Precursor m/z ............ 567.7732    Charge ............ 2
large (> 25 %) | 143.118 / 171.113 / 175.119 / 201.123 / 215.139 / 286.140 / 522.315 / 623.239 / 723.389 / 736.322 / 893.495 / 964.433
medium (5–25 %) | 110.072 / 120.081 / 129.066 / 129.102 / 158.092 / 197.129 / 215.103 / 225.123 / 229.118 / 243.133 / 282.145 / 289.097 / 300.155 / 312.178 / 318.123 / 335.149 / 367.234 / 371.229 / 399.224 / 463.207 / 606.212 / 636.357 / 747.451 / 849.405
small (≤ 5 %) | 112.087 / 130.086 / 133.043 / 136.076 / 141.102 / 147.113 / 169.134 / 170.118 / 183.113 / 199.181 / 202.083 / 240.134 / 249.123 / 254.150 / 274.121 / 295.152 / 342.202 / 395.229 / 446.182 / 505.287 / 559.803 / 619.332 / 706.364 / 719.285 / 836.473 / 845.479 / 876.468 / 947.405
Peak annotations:
112.087: R-NH3 immonium
133.043: C(cam) immonium
143.118: a2
158.092: y1-NH3
171.113: b2
175.119: y1
201.123: internal DI-CO
215.103: internal VD
229.118: internal DI
274.121: internal LC[Carbamidomethyl]
286.140: b3
289.097: internal C[Carbamidomethyl]Q
318.123: y2-NH3
335.149: y2
342.202: internal DIL
371.229: a4
399.224: b4
446.182: y3-NH3
463.207: y3
606.212: y4-NH3
623.239: y4
736.322: y5
849.405: y6
947.405: y7-NH3
964.433: y7
Plausible peptides:
1. AVDILC[Carbamidomethyl]QC[Carbamidomethyl]R (confident, 99%)
Modifications: carbamidomethylation on C6 and carbamidomethylation on C8; Molecular formula: C45H79N15O15S2; Calculated monoisotopic mass: 1133.5321 Da; Mass error: -0.3 ppm; Cleavages seen: 7 of 8; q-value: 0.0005; Observed mass: 1133.532 Da

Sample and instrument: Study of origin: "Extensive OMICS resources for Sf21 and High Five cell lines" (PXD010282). Species in the dataset: Spodoptera frugiperda and Trichoplusia ni. Digestion of the proteins employed trypsin. These are deconvoluted peaks, so an ion of higher charge, the precursor included, can appear at its 1+ m/z.